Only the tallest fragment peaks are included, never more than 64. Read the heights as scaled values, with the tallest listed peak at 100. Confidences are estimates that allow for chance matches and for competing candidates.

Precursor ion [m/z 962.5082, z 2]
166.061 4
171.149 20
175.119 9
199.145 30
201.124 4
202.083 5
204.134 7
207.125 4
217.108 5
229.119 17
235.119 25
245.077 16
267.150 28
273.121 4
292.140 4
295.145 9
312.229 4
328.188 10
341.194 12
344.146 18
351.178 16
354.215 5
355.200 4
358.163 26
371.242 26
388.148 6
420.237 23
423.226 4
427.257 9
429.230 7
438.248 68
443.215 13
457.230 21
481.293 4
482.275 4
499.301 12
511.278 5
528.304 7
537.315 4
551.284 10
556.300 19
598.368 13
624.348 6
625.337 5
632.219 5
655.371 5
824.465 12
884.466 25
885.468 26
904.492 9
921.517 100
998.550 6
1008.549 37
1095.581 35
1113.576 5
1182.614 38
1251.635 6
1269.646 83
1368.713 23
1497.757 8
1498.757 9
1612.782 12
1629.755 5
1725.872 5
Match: VVLDEVSSSSPPEVQPVR [99%]
Mods: none
Calculated mass: 1922.9949 Da
Measured neutral mass: 1923.002 Da
Order not fixed by the main ion series: P12-E13, P16-V17
Fragment assignments:
  171.149 a2
  175.119 y1
  199.145 b2
  201.124 internal LD-CO
  229.119 internal LD
  245.077 internal DE
  312.229 b3
  328.188 internal VLD
  344.146 internal DEV
  354.215 y3-NH3
  358.163 internal LDE
  371.242 y3
  423.226 internal PPEV
  427.257 b4
  457.230 internal VLDE
  481.293 y4-H2O
  482.275 y4-NH3
  499.301 y4
  528.304 a5
  551.284 internal PPEVQ
  556.300 b5
  598.368 y5
  655.371 b6
  824.465 y7
  904.492 y8-NH3
  921.517 y8
  1008.549 y9
  1095.581 y10
  1182.614 y11
  1251.635 y12-H2O
  1269.646 y12
  1368.713 y13
  1497.757 y14
  1498.757 y14 iso1
  1612.782 y15
  1725.872 y16

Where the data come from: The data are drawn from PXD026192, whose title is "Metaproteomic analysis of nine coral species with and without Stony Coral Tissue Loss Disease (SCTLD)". Sample details: organism: Pseudodiploria clivosa; material: coral nubbin (tissue with skeleton). Cleaved with trypsin. The mass spectrometer used for acquisition was Orbitrap Fusion Lumos.